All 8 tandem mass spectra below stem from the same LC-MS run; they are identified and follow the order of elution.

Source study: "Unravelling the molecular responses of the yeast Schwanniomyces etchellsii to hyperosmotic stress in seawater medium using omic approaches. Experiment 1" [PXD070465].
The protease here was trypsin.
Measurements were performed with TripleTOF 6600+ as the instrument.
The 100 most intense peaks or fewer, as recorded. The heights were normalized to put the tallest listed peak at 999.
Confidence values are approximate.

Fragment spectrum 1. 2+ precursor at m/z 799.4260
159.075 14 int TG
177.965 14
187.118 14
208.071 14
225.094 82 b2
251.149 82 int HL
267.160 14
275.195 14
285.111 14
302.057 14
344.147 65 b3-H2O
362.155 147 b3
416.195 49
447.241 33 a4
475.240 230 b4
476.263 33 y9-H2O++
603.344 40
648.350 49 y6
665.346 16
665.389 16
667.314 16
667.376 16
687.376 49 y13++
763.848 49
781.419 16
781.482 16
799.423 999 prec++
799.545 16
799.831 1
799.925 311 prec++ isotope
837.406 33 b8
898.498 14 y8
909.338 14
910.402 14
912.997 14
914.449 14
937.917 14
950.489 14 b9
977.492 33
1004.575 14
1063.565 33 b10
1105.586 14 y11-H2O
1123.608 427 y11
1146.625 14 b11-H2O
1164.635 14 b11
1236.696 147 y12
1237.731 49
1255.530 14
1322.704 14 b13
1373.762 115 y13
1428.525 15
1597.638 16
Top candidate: SHHLPGAHILTGTEK
Confidence: almost certain
Cleavages seen: 9 of 14
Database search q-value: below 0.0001
Measured neutral mass: 1596.837 Da

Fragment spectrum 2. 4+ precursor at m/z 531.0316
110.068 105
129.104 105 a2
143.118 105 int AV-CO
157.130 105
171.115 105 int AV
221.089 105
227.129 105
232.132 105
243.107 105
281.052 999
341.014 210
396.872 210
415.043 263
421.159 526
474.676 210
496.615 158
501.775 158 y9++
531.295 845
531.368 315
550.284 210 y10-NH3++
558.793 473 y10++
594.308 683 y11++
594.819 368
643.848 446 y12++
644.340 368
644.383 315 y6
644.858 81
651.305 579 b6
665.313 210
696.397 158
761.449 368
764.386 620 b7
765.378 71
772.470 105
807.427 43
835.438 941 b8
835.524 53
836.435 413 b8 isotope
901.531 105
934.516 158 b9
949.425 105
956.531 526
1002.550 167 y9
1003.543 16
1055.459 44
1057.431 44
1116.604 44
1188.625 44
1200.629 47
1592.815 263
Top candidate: VGHIEDIAVANTEQGKNLGR
Confidence: highly likely
Cleavages seen: 7 of 19
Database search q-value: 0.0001
Measured neutral mass: 2120.097 Da

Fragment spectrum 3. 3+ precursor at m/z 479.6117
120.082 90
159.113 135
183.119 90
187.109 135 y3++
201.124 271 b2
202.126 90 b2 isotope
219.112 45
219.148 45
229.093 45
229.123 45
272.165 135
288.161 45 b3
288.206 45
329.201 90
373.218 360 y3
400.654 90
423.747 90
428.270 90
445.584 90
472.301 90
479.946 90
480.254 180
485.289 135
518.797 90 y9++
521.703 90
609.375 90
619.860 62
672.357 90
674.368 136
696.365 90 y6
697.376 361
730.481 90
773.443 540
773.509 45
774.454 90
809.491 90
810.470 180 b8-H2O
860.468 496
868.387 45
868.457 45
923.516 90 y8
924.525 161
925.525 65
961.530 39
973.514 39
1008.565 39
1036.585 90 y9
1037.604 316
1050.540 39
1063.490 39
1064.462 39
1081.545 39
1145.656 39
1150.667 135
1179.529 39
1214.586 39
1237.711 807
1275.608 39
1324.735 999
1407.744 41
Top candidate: LSSLLNLSHVPTR
Confidence: almost certain
Cleavages seen: 6 of 12
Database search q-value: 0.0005
Measured neutral mass: 1435.813 Da

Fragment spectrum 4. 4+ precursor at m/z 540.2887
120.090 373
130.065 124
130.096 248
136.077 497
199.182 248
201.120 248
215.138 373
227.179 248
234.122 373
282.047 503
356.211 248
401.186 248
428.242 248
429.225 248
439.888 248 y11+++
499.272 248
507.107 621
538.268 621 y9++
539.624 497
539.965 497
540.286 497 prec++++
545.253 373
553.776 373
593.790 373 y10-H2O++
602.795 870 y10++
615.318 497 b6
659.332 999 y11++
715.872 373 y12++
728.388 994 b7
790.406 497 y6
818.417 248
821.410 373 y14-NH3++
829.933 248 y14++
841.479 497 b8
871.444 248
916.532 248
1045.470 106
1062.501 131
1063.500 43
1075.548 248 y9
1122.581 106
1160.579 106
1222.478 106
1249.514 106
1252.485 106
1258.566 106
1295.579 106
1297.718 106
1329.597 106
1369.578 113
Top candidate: AKQTADLLLEGLDEETRQK
Confidence: highly likely
Cleavages seen: 7 of 18
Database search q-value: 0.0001
Measured neutral mass: 2157.126 Da

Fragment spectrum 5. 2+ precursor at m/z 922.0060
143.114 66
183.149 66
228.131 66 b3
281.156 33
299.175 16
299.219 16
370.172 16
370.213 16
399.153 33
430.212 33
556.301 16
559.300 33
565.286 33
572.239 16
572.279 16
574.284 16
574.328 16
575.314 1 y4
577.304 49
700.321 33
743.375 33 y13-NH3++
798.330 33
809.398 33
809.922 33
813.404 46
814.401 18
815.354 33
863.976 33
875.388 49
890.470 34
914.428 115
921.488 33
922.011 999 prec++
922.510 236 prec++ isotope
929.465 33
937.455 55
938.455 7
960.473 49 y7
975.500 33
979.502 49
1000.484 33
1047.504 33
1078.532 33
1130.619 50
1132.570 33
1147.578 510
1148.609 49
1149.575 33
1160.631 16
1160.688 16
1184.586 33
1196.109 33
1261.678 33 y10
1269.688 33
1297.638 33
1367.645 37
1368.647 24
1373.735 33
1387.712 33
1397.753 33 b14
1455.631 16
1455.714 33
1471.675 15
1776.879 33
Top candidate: GLGIGALTSLNRDEWLK
Confidence: highly likely
Cleavages seen: 5 of 16
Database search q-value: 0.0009
Measured neutral mass: 1841.997 Da

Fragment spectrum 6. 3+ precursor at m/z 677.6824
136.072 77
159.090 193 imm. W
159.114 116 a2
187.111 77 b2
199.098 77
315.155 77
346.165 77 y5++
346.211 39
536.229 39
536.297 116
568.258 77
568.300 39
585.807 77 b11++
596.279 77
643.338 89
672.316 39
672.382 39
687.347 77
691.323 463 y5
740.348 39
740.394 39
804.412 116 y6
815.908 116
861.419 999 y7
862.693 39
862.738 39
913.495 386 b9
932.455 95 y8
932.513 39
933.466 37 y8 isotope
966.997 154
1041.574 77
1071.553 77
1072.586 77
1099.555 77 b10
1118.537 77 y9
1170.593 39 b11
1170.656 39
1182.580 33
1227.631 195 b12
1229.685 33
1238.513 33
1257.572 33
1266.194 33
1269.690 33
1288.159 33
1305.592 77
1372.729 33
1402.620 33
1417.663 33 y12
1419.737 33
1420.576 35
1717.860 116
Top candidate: VSDAKLLGEWAGLC(+57.02)QLDR
Confidence: highly likely
Cleavages seen: 7 of 17
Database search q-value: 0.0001
Measured neutral mass: 2030.025 Da

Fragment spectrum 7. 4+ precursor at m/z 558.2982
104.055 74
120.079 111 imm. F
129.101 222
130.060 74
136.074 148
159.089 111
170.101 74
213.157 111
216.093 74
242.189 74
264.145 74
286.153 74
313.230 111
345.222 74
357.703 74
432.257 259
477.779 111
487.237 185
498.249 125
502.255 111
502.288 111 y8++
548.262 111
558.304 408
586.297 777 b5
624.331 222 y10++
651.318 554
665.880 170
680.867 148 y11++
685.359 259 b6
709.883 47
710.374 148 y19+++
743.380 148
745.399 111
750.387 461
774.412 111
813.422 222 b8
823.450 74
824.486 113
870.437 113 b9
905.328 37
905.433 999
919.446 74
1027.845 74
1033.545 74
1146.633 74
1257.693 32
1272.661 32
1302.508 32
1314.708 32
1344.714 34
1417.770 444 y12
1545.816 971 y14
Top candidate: TNRDVVGAGLDELRQVFQGR
Confidence: highly likely
Cleavages seen: 7 of 19
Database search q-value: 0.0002
Measured neutral mass: 2229.164 Da

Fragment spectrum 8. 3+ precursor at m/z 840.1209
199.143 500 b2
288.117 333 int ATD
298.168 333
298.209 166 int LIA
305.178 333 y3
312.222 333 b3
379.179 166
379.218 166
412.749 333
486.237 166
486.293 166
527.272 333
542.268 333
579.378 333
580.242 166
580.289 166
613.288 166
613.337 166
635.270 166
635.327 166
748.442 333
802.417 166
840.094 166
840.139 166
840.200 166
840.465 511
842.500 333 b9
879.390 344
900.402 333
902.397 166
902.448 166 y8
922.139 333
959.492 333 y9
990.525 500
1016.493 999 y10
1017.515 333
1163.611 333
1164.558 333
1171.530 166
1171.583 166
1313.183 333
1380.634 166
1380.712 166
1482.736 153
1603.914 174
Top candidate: VVIVSSVASLIATDFGGTYGYLASK
Confidence: highly likely
Cleavages seen: 7 of 24
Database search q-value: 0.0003
Measured neutral mass: 2517.341 Da